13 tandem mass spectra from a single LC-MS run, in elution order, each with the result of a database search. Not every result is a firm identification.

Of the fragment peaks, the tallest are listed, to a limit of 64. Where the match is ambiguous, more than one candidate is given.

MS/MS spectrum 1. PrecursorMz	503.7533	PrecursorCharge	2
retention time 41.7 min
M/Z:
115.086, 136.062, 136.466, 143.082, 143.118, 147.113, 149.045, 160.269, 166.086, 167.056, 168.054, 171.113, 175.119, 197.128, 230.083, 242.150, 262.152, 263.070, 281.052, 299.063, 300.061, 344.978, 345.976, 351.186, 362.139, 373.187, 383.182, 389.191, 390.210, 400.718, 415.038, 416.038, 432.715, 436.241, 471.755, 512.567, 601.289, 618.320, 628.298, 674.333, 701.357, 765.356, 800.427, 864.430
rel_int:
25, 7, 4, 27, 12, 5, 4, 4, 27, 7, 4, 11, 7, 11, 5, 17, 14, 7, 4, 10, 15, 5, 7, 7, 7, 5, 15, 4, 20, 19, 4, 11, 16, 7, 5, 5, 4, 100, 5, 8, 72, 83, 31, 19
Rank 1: AAVM[Oxidation]DLQSR (0.99)
Error: +0.7 ppm; Protein match: Cytochrome c oxidase subunit 5A, mitochondrial (COX5A, P00424); Measured neutral mass: 1005.492 Da
Ion assignments: 115.09 a2, 143.08 b2, 143.12 AV-CO internal, 171.11 AV internal, 175.12 y1, 242.15 b3, 262.15 y2, 263.07 M[Oxidation]D internal, 351.19 y6-CH4SO^2, 362.14 VM[Oxidation]D internal, 373.19 y3-NH3, 383.18 y6^2, 389.19 b4, 390.21 y3, 400.72 y7-CH4SO^2, 432.72 y7^2, 471.76 p-CH4SO^2, 601.29 y5-NH3, 618.32 y5, 701.36 y6-CH4SO, 765.36 y6, 800.43 y7-CH4SO, 864.43 y7

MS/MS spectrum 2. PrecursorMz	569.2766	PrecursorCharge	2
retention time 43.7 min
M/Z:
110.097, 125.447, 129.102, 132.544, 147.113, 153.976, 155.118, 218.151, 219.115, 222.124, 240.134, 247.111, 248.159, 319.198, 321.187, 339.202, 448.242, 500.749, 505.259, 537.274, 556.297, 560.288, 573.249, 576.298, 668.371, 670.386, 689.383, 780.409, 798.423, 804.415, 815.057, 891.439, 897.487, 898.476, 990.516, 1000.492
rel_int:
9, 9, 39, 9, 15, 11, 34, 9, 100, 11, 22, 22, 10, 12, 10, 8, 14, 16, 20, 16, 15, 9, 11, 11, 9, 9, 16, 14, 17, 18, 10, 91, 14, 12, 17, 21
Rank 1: M[Oxidation]VSDIQEATK (0.99)
Error: +0.3 ppm; Protein match: Alcohol dehydrogenase 3, mitochondrial (ADH3, P07246); Measured neutral mass: 1136.539 Da
Ion assignments: 129.10 y1-H2O, 147.11 y1, 219.12 a2, 247.11 b2, 248.16 y2, 319.20 y3, 448.24 y4, 537.27 p-CH4SO^2, 576.30 y5, 689.38 y6, 804.42 y7, 891.44 y8, 990.52 y9

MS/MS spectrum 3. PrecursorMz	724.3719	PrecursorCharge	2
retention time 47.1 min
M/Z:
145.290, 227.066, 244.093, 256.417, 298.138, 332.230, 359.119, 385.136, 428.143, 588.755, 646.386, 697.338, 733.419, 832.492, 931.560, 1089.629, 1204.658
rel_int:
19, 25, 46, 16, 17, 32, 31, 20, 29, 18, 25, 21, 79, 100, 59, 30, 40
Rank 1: DQDSAVVSSNIK[Carbamidomethyl]K (0.70)
Measured neutral mass: 1446.729 Da
Ion assignments: 227.07 b2-NH3, 244.09 b2, 332.23 y2, 359.12 b3, 428.14 b4-H2O, 646.39 y5, 733.42 y6, 832.49 y7, 931.56 y8, 1089.63 y10, 1204.66 y11

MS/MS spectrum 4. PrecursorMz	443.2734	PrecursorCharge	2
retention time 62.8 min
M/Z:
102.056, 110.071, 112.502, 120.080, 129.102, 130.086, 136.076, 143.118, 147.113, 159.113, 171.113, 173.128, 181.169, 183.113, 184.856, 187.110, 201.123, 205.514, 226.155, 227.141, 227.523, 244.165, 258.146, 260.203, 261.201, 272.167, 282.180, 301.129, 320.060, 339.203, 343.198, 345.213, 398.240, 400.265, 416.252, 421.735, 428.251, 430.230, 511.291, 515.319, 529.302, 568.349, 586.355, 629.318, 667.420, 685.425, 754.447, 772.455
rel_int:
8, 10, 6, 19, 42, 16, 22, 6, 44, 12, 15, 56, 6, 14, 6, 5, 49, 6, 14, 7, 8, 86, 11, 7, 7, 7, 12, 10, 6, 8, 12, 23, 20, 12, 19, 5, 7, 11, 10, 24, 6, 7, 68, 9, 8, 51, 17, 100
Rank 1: ISVAVATPK (0.99)
Error: -1.0 ppm; Protein match: Dihydrolipoyllysine-residue succinyltransferase component of 2-oxoglutarate dehydrogenase complex, mitochondrial (KGD2, P19262); Measured neutral mass: 884.532 Da
Ion assignments: 129.10 y1-H2O, 130.09 y1-NH3, 143.12 VA-CO internal, 147.11 y1, 171.11 VA internal, 173.13 a2, 183.11 b2-H2O, 201.12 b2, 226.16 y2-H2O, 227.14 y2-NH3, 244.17 y2, 258.15 SVA internal, 282.18 b3-H2O, 343.20 AVAT internal, 345.21 y3, 398.24 y4-H2O, 416.25 y4, 515.32 y5, 568.35 y6-H2O, 586.36 y6, 685.43 y7, 754.45 y8-H2O, 772.46 y8

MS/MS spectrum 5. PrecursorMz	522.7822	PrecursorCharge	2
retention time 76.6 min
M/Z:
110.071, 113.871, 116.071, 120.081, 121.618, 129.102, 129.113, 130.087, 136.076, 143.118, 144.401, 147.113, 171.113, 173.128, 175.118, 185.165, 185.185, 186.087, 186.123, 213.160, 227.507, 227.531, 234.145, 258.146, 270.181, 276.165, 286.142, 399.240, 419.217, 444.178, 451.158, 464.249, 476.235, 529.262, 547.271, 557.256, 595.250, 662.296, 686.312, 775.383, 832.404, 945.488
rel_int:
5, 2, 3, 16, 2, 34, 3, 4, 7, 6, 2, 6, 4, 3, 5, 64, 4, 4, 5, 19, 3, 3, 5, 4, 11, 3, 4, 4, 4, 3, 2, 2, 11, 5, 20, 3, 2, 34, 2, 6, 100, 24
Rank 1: VLGIDAGE[Methyl]EK (0.80); or VLGIDAGEE[Methyl]K (0.05)
The site of the modification is ambiguous.
Protein match: Alcohol dehydrogenase 3, mitochondrial (ADH3, P07246); Measured neutral mass: 1043.550 Da
Ion assignments (best match): 129.10 y1-H2O, 130.09 y1-NH3, 143.12 LG-CO internal, 147.11 y1, 171.11 LG internal, 185.17 a2, 213.16 b2, 258.15 y2-H2O, 270.18 b3, 286.14 GID internal, 419.22 y3, 476.24 y4, 529.26 y5-H2O, 547.27 y5, 662.30 y6, 775.38 y7, 832.40 y8, 945.49 y9

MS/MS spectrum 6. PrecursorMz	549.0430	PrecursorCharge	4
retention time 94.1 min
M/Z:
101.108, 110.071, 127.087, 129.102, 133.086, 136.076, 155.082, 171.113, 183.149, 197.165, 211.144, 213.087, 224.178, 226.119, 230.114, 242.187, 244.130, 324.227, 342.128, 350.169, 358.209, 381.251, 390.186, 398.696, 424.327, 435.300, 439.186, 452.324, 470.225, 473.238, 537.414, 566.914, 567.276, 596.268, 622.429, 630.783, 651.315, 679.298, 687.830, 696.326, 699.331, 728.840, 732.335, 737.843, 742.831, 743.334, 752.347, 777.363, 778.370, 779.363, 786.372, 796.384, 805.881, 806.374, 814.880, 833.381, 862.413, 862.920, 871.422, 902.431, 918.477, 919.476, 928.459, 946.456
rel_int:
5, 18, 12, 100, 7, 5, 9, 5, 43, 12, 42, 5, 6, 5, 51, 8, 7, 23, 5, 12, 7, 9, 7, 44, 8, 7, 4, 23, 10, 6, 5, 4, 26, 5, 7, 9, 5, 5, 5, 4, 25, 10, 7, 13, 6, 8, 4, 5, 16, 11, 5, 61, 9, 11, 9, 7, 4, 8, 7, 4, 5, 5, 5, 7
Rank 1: KIPLLGPT[Dehydrated]LEDHTPPEDKPN (0.35); or KIPLLGPTLED[Dehydrated]HTPPEDKPN (0.25); or KIPLLGPTLEDHT[Dehydrated]PPEDKPN (0.15); or KIPLLGPTLE[Dehydrated]DHTPPEDKPN (0.10)
The site of the modification is ambiguous.
Protein match: Cytochrome b-c1 complex subunit 10, mitochondrial (QCR10, P37299); Measured neutral mass: 2192.143 Da
Ion assignments (best match): 101.11 a1, 110.07 immonium H, 127.09 GP-CO internal, 155.08 GP internal, 171.11 LG internal, 183.15 IP-CO internal, 211.14 IP internal, 213.09 y2-NH3, 224.18 b2-H2O, 230.11 y2, 242.19 b2, 244.13 DK internal, 324.23 IPL internal, 342.13 PED internal, 350.17 y6^2, 358.21 y3, 381.25 PLLG internal, 390.19 y7-NH3^2, 398.70 y7^2, 424.33 a4, 435.30 b4-NH3, 439.19 PPED internal, 452.32 b4, 470.23 PEDK internal, 473.24 y4, 567.28 PPEDK internal, 622.43 b6, 630.78 y11-H2O^2, 696.33 y12^2, 699.33 y6, 728.84 y13-H2O^2, 737.84 y13^2, 777.36 y14-H2O^2, 778.37 y7-H2O, 779.36 y7-NH3, 786.37 y14^2, 796.38 y7, 805.88 y15-H2O^2, 806.37 y15-NH3^2, 814.88 y15^2, 862.41 y16-H2O^2, 862.92 y16-H2O^2 13C, 871.42 y16^2, 918.48 b17^2

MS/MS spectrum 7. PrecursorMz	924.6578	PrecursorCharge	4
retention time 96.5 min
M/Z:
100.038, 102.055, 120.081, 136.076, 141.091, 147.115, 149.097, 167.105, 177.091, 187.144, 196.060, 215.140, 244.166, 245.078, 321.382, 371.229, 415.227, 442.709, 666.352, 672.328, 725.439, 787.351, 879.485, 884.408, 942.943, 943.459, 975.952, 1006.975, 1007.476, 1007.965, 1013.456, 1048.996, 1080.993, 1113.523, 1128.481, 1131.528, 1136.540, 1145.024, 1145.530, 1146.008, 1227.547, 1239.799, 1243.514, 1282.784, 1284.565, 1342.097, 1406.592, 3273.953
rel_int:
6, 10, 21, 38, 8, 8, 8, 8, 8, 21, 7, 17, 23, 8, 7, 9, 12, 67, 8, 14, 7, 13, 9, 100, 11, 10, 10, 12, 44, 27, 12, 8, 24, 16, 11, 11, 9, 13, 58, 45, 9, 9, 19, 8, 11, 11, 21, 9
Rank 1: TLVGVSHTNEEVRN[Deamidated]M[Oxidation]AEEFEYDDEPDEQGNPK (0.45); or TLVGVSHTN[Deamidated]EEVRNM[Oxidation]AEEFEYDDEPDEQGNPK (0.35)
The site of the modification is ambiguous.
Measured neutral mass: 3694.602 Da
Ion assignments (best match): 102.06 immonium E, 120.08 immonium F, 136.08 immonium Y, 147.12 y1, 187.14 a2, 215.14 b2, 244.17 y2, 245.08 DE internal, 371.23 b4, 415.23 y4, 442.71 y8^2, 672.33 y6, 787.35 y7, 884.41 y8, 942.94 b17^2, 1007.48 b18^2, 1013.46 y9, 1080.99 b19^2, 1128.48 y10, 1145.53 b20^2, 1243.51 y11, 1284.57 b22^2, 1342.10 b23^2, 1406.59 y12

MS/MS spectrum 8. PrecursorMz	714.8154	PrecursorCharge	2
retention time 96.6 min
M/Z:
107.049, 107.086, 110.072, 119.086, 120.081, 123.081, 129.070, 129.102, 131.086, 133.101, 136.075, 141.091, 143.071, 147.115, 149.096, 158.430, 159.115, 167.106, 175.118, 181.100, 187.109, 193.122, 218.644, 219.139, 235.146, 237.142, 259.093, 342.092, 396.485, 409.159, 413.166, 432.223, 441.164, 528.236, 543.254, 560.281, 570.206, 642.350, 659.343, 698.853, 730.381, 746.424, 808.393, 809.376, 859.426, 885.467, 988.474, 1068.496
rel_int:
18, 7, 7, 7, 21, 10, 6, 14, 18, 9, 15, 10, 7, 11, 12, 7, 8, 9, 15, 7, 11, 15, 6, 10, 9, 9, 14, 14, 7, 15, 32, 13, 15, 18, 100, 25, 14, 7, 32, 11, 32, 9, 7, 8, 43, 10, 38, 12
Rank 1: [Glu->pyro-Glu]-EDDVEEAVQAADR (0.75)
Measured neutral mass: 1427.616 Da
Ion assignments: 175.12 y1, 259.09 EE internal, 342.09 b3, 413.17 a4, 432.22 y4, 441.16 b4, 543.25 y5-NH3, 560.28 y5, 570.21 b5, 659.34 y6, 730.38 y7, 859.43 y8, 988.47 y9

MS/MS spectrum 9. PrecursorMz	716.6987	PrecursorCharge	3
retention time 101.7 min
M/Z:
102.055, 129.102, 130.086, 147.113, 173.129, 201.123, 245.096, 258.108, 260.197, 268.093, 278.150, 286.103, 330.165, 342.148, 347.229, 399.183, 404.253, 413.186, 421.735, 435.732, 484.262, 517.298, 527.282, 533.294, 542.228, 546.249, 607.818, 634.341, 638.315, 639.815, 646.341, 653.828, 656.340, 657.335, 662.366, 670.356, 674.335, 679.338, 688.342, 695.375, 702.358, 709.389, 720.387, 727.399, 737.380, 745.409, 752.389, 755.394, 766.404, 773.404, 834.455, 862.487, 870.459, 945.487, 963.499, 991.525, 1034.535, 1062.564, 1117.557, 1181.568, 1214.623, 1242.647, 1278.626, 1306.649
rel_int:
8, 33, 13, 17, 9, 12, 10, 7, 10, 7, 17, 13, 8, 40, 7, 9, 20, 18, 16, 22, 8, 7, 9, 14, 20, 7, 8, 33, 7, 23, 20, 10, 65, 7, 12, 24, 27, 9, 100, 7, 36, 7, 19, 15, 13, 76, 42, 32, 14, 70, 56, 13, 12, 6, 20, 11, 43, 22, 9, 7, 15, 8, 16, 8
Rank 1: [Formyl]-MSAQKAPKWYPSEDVAALK (0.10); or MSAQKAPK[Formyl]WYPSEDVAALK (0.10); or MSAQK[Formyl]APKWYPSEDVAALK (0.05)
The site of the modification is ambiguous.
Measured neutral mass: 2147.074 Da
Ion assignments (best match): 102.06 immonium E, 129.10 y1-H2O, 130.09 y1-NH3, 147.11 y1, 260.20 y2, 435.73 b8^2, 639.82 y11^2, 727.40 y7-H2O, 745.41 y7, 752.39 y13^2, 870.46 b8, 1278.63 y11

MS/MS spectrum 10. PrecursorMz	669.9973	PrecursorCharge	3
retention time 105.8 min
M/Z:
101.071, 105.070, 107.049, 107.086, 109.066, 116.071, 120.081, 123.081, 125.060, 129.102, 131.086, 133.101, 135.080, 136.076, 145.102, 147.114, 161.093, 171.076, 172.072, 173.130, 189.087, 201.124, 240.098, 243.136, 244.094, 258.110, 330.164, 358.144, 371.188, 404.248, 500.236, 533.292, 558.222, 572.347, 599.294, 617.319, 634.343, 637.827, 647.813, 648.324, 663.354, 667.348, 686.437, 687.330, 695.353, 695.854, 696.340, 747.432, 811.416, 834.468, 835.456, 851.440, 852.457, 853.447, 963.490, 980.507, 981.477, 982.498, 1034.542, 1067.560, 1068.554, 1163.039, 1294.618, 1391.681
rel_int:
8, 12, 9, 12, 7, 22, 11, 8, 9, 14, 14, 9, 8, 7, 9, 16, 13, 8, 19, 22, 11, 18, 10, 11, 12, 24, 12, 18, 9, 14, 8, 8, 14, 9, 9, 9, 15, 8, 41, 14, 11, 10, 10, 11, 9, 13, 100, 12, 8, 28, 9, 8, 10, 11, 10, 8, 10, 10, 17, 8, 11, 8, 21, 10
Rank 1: STSIEVPPM[Dioxidation]AESLTEGSLK (0.85)
Error: -0.9 ppm; Protein match: Dihydrolipoyllysine-residue succinyltransferase component of 2-oxoglutarate dehydrogenase complex, mitochondrial (KGD2, P19262); Measured neutral mass: 2006.970 Da
Ion assignments: 129.10 y1-H2O, 147.11 y1, 161.09 a2, 171.08 b2-H2O, 173.13 SI-CO internal, 189.09 b2, 201.12 SI internal, 243.14 IE internal, 258.11 b3-H2O, 358.14 PPM[Dioxidation] internal, 371.19 b4-H2O, 404.25 y4, 500.24 b5-H2O, 533.29 y5, 558.22 PPM[Dioxidation]AE internal, 599.29 y11^2, 617.32 b6, 634.34 y6, 647.81 y12^2, 687.33 y13-H2O^2, 696.34 y13^2, 747.43 y7, 811.42 b8, 834.47 y8, 963.49 y9, 1034.54 y10, 1294.62 y12, 1391.68 y13

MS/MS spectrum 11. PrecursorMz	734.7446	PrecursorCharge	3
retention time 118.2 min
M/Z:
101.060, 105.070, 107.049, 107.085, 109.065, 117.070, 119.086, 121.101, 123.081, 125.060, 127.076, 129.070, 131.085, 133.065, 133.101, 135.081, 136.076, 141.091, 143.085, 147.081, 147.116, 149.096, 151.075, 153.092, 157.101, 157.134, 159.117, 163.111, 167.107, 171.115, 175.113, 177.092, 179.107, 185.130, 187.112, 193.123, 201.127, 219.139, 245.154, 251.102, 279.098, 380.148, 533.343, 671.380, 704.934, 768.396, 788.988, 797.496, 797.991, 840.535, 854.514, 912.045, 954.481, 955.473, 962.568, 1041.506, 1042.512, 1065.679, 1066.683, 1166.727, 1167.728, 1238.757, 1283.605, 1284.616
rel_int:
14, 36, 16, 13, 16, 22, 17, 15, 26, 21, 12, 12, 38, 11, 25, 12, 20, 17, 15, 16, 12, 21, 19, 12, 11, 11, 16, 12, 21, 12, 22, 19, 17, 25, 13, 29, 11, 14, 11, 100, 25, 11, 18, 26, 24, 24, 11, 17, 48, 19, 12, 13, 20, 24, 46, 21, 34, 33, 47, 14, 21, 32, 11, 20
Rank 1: DYTDISVAVATPKGLVTPVVR with an M+1 precursor (0.65)
Measured neutral mass: 2201.212 Da (M+1 peak)
Ion assignments: 136.08 immonium Y, 251.10 a2, 279.10 b2, 380.15 b3, 533.34 y10^2, 788.99 y16-NH3^2, 797.50 y16^2, 797.99 y16^2 13C, 840.54 y8, 1065.68 y10, 1066.68 y10 13C, 1166.73 y11, 1167.73 y11 13C

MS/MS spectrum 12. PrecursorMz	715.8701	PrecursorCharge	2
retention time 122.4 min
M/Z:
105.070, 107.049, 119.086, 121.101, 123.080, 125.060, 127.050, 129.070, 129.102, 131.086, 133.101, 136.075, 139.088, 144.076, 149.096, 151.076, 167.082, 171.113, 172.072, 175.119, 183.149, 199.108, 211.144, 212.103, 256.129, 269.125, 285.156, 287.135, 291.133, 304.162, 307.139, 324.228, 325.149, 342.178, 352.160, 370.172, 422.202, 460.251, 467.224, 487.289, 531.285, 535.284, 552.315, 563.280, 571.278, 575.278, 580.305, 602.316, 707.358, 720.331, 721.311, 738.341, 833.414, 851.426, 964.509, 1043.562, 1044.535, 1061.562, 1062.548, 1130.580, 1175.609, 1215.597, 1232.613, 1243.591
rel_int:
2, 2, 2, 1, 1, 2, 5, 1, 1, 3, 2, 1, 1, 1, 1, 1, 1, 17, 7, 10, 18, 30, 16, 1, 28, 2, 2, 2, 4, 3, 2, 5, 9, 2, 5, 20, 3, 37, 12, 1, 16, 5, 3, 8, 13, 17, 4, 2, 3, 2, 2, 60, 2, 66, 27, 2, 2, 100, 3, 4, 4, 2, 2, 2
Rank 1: [Formyl]-GLGNPLLYDGVER (0.85)
Error: +3.8 ppm; Protein match: Cytochrome b-c1 complex subunit 2, mitochondrial (QCR2, P07257); Measured neutral mass: 1429.726 Da
Ion assignments: 136.08 immonium Y, 144.08 GN-CO internal, 171.11 a2, 172.07 GN internal, 175.12 y1, 183.15 PL-CO internal, 199.11 b2, 211.14 PL internal, 212.10 NP internal, 256.13 b3, 269.13 GNP internal, 285.16 LGN internal, 287.14 y2-NH3, 304.16 y2, 324.23 PLL internal, 342.18 a4, 352.16 b4-H2O, 370.17 b4, 460.25 y4, 467.22 b5, 487.29 PLLY internal, 531.29 y9^2, 552.32 a6, 563.28 b6-NH3, 575.28 y5, 580.31 b6, 602.32 PLLYD internal, 707.36 p-NH3^2, 720.33 y6-H2O, 721.31 y6-NH3, 738.34 y6, 833.41 y7-H2O, 851.43 y7, 964.51 y8, 1043.56 y9-H2O, 1044.54 y9-NH3, 1061.56 y9, 1175.61 y10, 1215.60 y11-NH3

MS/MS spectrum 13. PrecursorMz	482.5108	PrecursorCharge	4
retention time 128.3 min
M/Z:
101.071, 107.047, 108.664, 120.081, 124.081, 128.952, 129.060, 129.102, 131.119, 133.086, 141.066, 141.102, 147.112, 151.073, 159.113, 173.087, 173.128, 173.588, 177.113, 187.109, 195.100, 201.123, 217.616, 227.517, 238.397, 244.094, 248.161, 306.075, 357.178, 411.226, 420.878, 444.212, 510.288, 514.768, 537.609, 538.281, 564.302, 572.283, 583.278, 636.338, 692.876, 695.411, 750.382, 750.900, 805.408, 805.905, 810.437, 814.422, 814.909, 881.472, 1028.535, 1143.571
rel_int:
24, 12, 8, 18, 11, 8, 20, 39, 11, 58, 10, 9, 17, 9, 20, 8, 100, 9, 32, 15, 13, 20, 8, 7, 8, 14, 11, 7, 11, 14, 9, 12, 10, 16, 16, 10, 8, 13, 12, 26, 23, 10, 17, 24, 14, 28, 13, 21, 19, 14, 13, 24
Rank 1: VSLQDIKDFADK[Carbamidomethyl]VYTK (0.90)
Error: +2.2 ppm; Protein match: Cytochrome b-c1 complex subunit 2, mitochondrial (QCR2, P07257); Measured neutral mass: 1926.014 Da
Ion assignments: 101.07 immonium Q, 120.08 immonium F, 129.10 y1-H2O, 147.11 y1, 159.11 a2, 187.11 b2, 248.16 y2, 357.18 LQD internal, 411.23 y3, 444.21 SLQD internal, 510.29 y4, 514.77 y8^2, 572.28 y9^2, 636.34 y10^2, 692.88 y11^2, 695.41 y5, 750.38 y12^2, 805.41 y13-H2O^2, 805.91 y13-NH3^2, 810.44 y6, 814.42 y13^2, 881.47 y7, 1028.54 y8, 1143.57 y9

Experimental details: In terms of species, the sample is from Saccharomyces cerevisiae. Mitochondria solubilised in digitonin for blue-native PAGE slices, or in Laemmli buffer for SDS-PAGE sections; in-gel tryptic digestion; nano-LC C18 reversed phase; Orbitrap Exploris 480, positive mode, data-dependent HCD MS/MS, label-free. Sample details: material: mitochondria. For digestion, trypsin was used. Spectra were acquired on Orbitrap Exploris 480.